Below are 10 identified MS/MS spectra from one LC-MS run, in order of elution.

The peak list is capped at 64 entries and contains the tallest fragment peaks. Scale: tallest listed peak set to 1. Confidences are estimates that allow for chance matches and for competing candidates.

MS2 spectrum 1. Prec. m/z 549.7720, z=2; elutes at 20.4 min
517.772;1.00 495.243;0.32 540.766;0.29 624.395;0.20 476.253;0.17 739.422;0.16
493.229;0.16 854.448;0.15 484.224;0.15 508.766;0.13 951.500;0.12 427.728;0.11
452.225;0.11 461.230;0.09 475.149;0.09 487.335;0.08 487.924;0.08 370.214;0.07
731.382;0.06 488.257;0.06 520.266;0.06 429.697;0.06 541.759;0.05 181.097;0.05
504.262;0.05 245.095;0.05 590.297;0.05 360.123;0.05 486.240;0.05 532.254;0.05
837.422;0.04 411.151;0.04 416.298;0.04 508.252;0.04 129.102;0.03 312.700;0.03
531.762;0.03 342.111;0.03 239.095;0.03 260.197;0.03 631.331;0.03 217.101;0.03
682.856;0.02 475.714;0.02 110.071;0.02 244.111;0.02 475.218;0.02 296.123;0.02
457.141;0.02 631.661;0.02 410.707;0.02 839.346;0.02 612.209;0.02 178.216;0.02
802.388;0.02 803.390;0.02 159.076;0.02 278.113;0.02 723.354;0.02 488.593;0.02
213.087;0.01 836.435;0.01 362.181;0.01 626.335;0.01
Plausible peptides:
1. M[Oxidation]PDDHARKI | 99%
What each peak is: 110.07 imm H, 181.10 b2-CH4SO+, 213.09 internal PD, 217.10 a2+, 245.10 b2+, 260.20 y2+, 296.12 b3-CH4SO+, 312.70 y5++, 342.11 b3-H2O+, 360.12 b3+, 370.21 y6++, 411.15 b4-CH4SO+, 416.30 y3+, 427.73 y7++, 457.14 b4-H2O+, 475.15 b4+, 475.22 b8-H2O++, 475.71 b8-NH3++, 476.25 y8++, 484.22 b8++, 487.34 y4+, 517.77 parent-CH4SO++, 540.77 parent-H2O++, 612.21 b5+, 624.40 y5+, 739.42 y6+, 836.44 y7-H2O+, 837.42 y7-NH3+, 839.35 b7+, 854.45 y7+, 951.50 y8+

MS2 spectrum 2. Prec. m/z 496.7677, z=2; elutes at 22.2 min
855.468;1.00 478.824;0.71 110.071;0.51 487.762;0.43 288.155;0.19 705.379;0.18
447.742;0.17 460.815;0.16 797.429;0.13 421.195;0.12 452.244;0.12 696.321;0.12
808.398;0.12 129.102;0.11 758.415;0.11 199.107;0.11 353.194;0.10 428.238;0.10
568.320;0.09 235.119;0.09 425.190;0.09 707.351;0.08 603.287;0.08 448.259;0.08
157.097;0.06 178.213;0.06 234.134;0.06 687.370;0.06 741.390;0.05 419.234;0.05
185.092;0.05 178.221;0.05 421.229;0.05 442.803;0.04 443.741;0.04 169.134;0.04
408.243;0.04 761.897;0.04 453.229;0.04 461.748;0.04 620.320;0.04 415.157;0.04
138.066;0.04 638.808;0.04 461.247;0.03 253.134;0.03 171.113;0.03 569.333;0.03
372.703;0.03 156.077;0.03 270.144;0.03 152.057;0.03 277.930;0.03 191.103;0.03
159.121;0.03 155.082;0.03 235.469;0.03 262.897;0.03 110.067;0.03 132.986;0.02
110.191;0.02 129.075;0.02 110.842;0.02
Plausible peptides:
1. HPNRTVPTA | 99%
What each peak is: 110.07 imm H, 171.11 internal PT-CO, 191.10 y2+, 199.11 internal PT, 235.12 b2+, 253.13 b4++, 270.14 y3-H2O+, 288.16 y3+, 353.19 b6++, 419.23 y8-H2O++, 428.24 y8++, 452.24 b8++, 487.76 parent-H2O++, 568.32 internal PNRTV, 687.37 b6-H2O+, 705.38 b6+, 741.39 y7-NH3+, 758.42 y7+, 855.47 y8+

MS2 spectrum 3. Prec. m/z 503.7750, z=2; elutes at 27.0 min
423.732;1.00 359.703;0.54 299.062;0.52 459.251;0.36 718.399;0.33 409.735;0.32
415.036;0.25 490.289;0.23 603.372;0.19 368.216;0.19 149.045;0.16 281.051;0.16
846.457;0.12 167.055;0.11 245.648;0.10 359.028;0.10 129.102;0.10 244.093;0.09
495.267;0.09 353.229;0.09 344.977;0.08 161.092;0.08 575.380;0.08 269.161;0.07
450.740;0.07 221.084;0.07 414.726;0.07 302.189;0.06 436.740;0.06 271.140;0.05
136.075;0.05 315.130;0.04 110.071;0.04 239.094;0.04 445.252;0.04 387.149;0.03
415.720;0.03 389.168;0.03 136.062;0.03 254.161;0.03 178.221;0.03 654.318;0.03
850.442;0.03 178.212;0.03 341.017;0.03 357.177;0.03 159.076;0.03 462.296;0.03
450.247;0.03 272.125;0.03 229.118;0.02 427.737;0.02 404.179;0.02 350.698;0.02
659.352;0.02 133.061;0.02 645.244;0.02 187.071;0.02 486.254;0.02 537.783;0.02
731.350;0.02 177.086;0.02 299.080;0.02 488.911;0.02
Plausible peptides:
1. RPVHLDQAA | 99%
What each peak is: 110.07 imm H, 161.09 y2+, 229.12 internal LD, 244.09 internal DQ, 245.65 b4++, 254.16 b2+, 271.14 y3-H2O+, 272.13 y3-NH3+, 302.19 b5++, 315.13 internal DQA, 350.70 b6-H2O++, 353.23 b3+, 357.18 internal LDQ, 359.70 b6++, 387.15 y4-NH3+, 404.18 y4+, 414.73 b7-H2O++, 423.73 b7++, 450.25 b8-H2O++, 450.74 b8-NH3++, 459.25 b8++, 462.30 a4+, 490.29 b4+, 575.38 a5+, 603.37 b5+, 654.32 y6+, 718.40 b6+, 846.46 b7+, 850.44 y8+

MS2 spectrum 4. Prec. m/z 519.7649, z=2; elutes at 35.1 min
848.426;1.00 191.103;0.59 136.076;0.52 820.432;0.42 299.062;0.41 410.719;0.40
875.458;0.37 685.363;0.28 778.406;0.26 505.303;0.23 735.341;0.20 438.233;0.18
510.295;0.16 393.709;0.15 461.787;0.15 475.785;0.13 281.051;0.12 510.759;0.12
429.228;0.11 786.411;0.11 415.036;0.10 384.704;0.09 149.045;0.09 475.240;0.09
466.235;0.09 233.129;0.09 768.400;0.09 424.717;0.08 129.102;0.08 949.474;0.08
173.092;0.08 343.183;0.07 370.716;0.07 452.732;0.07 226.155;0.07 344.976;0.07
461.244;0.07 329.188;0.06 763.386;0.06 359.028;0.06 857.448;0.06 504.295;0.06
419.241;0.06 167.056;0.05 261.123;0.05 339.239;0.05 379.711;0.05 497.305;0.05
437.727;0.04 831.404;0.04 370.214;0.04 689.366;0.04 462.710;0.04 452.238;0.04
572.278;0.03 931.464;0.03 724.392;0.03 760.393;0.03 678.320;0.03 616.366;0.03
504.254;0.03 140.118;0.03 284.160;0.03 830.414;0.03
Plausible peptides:
1. YPSRSSGLTA | 99%
What each peak is: 136.08 imm Y, 173.09 y2-H2O+, 191.10 y2+, 233.13 a2+, 261.12 b2+, 424.72 b8++, 429.23 y9-H2O++, 438.23 y9++, 466.24 b9-H2O++, 475.24 b9++, 504.25 b4+, 510.76 parent-H2O++, 572.28 internal PSRSSG, 678.32 b6+, 735.34 b7+, 760.39 y8-H2O+, 778.41 y8+, 820.43 a8+, 830.41 b8-H2O+, 831.40 b8-NH3+, 848.43 b8+, 857.45 y9-H2O+, 875.46 y9+, 931.46 b9-H2O+, 949.47 b9+

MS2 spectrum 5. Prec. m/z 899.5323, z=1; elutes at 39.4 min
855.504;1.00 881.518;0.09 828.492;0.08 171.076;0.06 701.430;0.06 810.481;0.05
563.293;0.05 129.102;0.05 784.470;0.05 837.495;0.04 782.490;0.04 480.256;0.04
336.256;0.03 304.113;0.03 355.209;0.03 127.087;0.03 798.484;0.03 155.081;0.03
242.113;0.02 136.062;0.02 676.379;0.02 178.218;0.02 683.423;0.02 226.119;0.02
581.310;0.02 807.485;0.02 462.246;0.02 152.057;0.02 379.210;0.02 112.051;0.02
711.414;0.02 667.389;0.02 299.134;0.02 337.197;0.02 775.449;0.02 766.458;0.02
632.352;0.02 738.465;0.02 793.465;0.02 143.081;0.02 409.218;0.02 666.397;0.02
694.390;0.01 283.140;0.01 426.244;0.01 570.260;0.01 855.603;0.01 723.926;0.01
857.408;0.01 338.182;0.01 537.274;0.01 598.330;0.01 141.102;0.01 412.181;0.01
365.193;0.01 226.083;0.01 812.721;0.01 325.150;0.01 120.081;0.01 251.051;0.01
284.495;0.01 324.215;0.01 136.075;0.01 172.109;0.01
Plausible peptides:
1. TPRAATIVA | 99%
What each peak is: 355.21 b3+, 409.22 b4-NH3+, 426.24 b4+, 480.26 b5-NH3+, 598.33 b6+, 683.42 y7-H2O+, 694.39 b7-NH3+, 701.43 y7+, 711.41 b7+, 782.49 a8+, 798.48 y8+, 810.48 b8+, 881.52 parent-H2O+

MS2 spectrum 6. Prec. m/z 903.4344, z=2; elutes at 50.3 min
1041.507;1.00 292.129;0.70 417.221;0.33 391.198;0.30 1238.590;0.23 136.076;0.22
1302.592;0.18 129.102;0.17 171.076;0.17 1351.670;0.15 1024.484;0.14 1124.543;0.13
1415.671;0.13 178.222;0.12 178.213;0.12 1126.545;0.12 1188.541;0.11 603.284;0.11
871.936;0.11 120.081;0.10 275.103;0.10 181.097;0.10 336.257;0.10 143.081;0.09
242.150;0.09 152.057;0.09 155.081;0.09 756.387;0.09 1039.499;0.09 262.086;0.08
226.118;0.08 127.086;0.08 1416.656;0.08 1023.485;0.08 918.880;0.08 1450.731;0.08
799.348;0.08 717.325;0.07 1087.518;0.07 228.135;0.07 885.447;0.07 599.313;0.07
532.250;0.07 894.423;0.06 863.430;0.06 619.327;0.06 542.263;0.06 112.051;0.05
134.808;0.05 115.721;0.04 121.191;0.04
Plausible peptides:
1. YQVLNM[Oxidation]PNLNADQRN | 99%
What each peak is: 136.08 imm Y, 228.14 internal QV, 262.09 internal NM[Oxidation], 275.10 b2-NH3+, 292.13 b2+, 391.20 b3+, 417.22 y3+, 532.25 y4+, 603.28 y5+, 717.33 y6+, 894.42 parent-H2O++, 1024.48 y9-NH3+, 1041.51 y9+, 1124.54 y10-CH4SO+, 1188.54 y10+, 1238.59 y11-CH4SO+, 1302.59 y11+, 1351.67 y12-CH4SO+, 1415.67 y12+, 1450.73 y13-CH4SO+

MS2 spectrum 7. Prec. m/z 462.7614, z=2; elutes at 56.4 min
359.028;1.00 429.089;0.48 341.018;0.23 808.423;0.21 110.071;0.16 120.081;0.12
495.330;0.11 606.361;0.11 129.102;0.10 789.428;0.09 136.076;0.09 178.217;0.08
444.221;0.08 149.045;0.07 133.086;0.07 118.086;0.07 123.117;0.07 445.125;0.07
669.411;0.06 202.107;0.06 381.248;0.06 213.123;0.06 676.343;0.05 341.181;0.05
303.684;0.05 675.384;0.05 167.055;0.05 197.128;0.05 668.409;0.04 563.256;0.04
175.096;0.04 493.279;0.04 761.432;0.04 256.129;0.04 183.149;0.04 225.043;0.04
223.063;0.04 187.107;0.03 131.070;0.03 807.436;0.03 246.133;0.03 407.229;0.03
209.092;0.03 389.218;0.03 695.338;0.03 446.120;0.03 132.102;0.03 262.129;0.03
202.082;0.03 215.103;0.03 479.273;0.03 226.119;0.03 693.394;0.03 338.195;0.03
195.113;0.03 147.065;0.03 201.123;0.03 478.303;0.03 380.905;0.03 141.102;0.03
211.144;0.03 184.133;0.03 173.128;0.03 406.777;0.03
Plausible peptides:
1. IPLGPQSNV | 90%
What each peak is: 118.09 y1+, 183.15 a2+, 211.14 b2+, 215.10 y2-NH3+, 381.25 b4+, 478.30 b5+, 606.36 b6+, 675.38 b7-H2O+, 693.39 b7+, 789.43 b8-H2O+, 807.44 b8+

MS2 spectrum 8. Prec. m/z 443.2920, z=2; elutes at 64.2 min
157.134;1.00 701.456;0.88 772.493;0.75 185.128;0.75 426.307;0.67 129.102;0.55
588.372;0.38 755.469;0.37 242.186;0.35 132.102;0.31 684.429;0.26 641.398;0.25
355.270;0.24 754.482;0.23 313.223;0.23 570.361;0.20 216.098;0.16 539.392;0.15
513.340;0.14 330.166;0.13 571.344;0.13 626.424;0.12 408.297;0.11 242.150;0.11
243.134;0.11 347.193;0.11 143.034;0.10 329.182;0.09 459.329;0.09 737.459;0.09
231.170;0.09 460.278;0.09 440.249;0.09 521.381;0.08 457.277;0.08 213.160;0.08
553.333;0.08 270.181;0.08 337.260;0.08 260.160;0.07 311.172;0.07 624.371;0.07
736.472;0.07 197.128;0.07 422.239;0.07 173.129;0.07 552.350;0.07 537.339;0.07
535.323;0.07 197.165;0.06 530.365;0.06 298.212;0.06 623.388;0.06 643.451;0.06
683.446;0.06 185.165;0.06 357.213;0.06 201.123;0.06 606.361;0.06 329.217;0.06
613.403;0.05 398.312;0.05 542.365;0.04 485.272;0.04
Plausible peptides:
1. IALKISQI | 99%
What each peak is: 132.10 y1+, 157.13 a2+, 173.13 internal IS-CO, 185.13 b2+, 201.12 internal IS, 216.10 internal SQ, 242.15 y2-H2O+, 242.19 internal LK, 243.13 y2-NH3+, 260.16 y2+, 298.21 b3+, 313.22 internal ALK, 329.18 y3-H2O+, 329.22 internal KIS, 330.17 y3-NH3+, 347.19 y3+, 355.27 internal LKI, 398.31 a4+, 408.30 b4-H2O+, 426.31 b4+, 457.28 internal KISQ, 460.28 y4+, 521.38 b5-H2O+, 539.39 b5+, 570.36 y5-H2O+, 571.34 y5-NH3+, 588.37 y5+, 626.42 b6+, 683.45 y6-H2O+, 684.43 y6-NH3+, 701.46 y6+, 736.47 b7-H2O+, 737.46 b7-NH3+, 754.48 b7+, 755.47 y7-NH3+, 772.49 y7+

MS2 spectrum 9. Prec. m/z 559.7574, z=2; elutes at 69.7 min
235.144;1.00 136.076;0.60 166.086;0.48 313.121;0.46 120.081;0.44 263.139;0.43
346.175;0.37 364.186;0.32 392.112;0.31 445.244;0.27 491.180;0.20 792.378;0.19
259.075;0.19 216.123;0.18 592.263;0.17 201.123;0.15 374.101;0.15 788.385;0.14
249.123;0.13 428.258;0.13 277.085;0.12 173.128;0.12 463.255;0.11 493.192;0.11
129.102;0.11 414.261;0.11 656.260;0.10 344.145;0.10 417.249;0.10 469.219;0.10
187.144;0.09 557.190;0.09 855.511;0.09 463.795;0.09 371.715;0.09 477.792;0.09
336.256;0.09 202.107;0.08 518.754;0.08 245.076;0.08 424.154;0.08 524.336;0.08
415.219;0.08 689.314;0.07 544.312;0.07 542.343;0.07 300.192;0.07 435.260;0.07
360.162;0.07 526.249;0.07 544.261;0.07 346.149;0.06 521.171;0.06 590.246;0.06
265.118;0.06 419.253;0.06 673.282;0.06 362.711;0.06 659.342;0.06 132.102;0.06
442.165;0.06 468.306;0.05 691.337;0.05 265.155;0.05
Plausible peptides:
1. VYTVVDEM[Oxidation]F | 99%
What each peak is: 120.08 imm F, 136.08 imm Y, 166.09 y1+, 173.13 internal TV-CO, 201.12 internal TV, 235.14 a2+, 245.08 internal DE, 249.12 y2-CH4SO+, 259.08 internal EM[Oxidation]-H2O, 263.14 b2+, 265.12 internal YT, 277.09 internal EM[Oxidation], 300.19 internal TVV, 313.12 y2+, 344.15 internal VDE, 346.18 b3-H2O+, 364.19 b3+, 374.10 internal DEM[Oxidation]-H2O, 392.11 internal DEM[Oxidation], 415.22 internal TVVD, 424.15 y3-H2O+, 435.26 a4+, 442.17 y3+, 445.24 b4-H2O+, 463.26 b4+, 491.18 internal VDEM[Oxidation], 493.19 y4-CH4SO+, 544.31 b5-H2O+, 557.19 y4+, 592.26 y5-CH4SO+, 656.26 y5+, 659.34 b6-H2O+, 788.39 b7-H2O+, 792.38 y7-CH4SO+

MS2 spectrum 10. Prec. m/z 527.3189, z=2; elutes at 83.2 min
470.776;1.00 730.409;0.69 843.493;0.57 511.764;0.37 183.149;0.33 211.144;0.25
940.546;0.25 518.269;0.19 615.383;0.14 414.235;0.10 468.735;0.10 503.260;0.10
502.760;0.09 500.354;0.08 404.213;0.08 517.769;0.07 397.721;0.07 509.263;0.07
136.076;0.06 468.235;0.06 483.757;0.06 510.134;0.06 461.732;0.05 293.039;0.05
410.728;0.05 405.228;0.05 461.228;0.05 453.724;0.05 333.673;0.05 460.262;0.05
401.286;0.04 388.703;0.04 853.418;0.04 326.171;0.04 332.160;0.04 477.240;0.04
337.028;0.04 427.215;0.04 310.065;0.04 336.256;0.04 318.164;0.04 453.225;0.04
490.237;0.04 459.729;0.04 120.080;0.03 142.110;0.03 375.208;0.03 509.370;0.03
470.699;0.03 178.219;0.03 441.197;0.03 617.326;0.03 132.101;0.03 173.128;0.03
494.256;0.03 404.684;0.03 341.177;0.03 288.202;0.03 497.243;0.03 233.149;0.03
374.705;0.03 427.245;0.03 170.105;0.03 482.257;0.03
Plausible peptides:
1. LPIDDVLRI | 99%
What each peak is: 132.10 y1+, 183.15 a2+, 211.14 b2+, 288.20 y2+, 326.17 internal PID, 401.29 y3+, 441.20 internal PIDD, 470.78 y8++, 500.35 y4+, 615.38 y5+, 730.41 y6+, 843.49 y7+, 940.55 y8+

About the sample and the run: Species sampled: Homo sapiens. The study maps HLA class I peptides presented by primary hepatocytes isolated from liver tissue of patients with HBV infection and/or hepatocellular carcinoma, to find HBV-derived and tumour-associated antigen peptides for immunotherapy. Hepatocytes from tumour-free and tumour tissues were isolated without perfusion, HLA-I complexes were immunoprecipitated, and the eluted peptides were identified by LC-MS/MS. Experimental condition: extract: HLA-I bound peptides (immunoprecipitation). No protease was added before measurement. Mass spectrometer: Orbitrap Fusion Lumos. Fragmentation method: HCD.